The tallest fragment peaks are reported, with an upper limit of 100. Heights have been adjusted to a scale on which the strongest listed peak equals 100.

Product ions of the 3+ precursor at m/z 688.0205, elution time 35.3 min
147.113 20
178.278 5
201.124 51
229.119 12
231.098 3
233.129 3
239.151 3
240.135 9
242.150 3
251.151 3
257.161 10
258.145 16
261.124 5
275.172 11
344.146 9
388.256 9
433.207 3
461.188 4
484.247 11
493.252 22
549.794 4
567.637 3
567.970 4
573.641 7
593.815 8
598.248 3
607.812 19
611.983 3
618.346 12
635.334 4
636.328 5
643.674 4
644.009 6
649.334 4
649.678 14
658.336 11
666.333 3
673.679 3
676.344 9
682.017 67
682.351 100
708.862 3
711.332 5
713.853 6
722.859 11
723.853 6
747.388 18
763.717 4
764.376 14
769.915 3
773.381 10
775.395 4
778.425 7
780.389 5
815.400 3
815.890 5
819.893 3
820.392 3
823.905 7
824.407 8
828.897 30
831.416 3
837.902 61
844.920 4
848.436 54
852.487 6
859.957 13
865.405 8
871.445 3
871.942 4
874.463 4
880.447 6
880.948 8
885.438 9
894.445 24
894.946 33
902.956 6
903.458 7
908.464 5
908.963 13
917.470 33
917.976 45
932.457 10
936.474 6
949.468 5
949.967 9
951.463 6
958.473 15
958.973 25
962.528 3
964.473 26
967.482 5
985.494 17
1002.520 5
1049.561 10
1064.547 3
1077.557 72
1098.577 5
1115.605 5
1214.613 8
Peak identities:
y1 +K: 147.113
y2 +Q: 275.172
y3 +I: 388.256
y5 +TE: 618.346
y6 +E: 747.388
y7 +T: 848.436
y8 +H: 985.494
y8 2+: 493.252
y9 +L: 1098.577
y9 2+: 549.794
y13 2+: 778.425
y14 2+ +Y: 859.957
y14 3+: 573.641
y15 2+ +D: 917.470
y15 3+: 611.983
y16 3+ +L: 649.678
b2 +DL: 229.119
b3 +D: 344.146
b7: 865.405
b7 2+: 433.207
b8 +V: 964.473
b9 +L: 1077.557
b10 +H: 1214.613
b10 2+: 607.812
b11 2+ +T: 658.336
b12 2+ +E: 722.859
b13 2+ +T: 773.381
b14 2+ +E: 837.902
b15 2+ +I: 894.445
b16 2+ +Q: 958.473
y2-H2O: 257.161
y2-NH3: 258.145
y7-NH3: 831.416
y8-H2O: 967.482
y8-H2O 2+: 484.247
y13-NH3 2+: 769.915
y15-H2O 2+: 908.464
y15-NH3 2+: 908.963
b11-H2O 2+: 649.334
b12-H2O 2+: 713.853
b13-H2O 2+: 764.376
b14-H2O 2+: 828.897
b15-H2O 2+: 885.438
b16-H2O 2+: 949.468
b16-NH3 2+: 949.967
a2: 201.124
a8: 936.474
a9: 1049.561
parent-H2O 3+: 682.017
parent-NH3 3+: 682.351
int(TE): 231.098
int(IQ): 242.150
int(LH): 251.151
int(TETE): 461.188
b15 2+ 13C: 894.946
y15 2+ 13C: 917.976
b16 2+ 13C: 958.973
Top hit: DLDYTRTVLHTETEIQK
Reliability: very strong, 99%
Alternatives: none
Elemental formula: C89H144N24O32; Precursor error: +0.9 ppm; Intensity explained: 83%; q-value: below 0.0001; Measured neutral mass: 2061.040 Da

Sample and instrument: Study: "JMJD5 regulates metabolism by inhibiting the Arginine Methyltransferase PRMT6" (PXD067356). Species listed for the study: Homo sapiens and Mus musculus. PAC digest on HILIC beads (KingFisher) with trypsin; nanoLC on 25 cm Aurora C18 column, 70 min gradient; Orbitrap Fusion Lumos, DIA mode (45 windows). The sample: genotype: JMJD5 catalytically dead mutant. Cleavage enzyme: trypsin. Precursors were fragmented using HCD; instrument: Orbitrap Fusion Lumos.